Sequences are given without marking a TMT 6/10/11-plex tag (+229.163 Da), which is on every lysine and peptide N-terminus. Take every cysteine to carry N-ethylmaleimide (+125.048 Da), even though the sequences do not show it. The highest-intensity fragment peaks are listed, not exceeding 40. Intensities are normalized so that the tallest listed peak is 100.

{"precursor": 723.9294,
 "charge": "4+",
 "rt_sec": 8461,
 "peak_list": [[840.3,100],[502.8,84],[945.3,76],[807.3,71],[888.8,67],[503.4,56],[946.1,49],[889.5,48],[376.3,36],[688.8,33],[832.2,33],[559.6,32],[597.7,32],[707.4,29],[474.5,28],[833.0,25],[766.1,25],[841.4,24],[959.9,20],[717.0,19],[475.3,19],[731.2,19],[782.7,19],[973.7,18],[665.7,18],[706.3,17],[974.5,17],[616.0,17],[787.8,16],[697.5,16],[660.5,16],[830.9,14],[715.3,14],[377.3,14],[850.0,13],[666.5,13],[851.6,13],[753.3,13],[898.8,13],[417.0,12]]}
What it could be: {"FVGGSGQISEQIMVLLGDKVK": "99%"}
Formula: C122[13C]12H225N28[15N]3O36S
Theoretical neutral mass: 2891.6763 Da
Error: +4.2 ppm
Share of listed intensity explained: 45%
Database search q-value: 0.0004
Protein: Amine oxidase [flavin-containing] A (Maoa, Q64133)
Species: Mus musculus
Residues the ladder does not order: F1-I8, S9-E10, K19-V20
Marked peaks: {"y1": 376.3, "y3++": 417.0, "y4++": 474.5, "y5++": 502.8, "y6++": 559.6, "y7++": 616.0, "y8++": 665.7, "y9++": 731.2, "y11++": 851.6, "y13++": 959.9, "b11++": 660.5, "b12++": 717.0, "b13++": 782.7, "b14++": 832.2, "b15++": 888.8, "b16++": 945.3, "b17++": 973.7, "y10++ or y18+++": 787.8}

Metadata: The specimen is from Mus musculus. The digest was prepared with trypsin. Fragmentation by CID; spectra measured on LTQ Orbitrap Velos. Fragment tolerance: 0.5 m/z.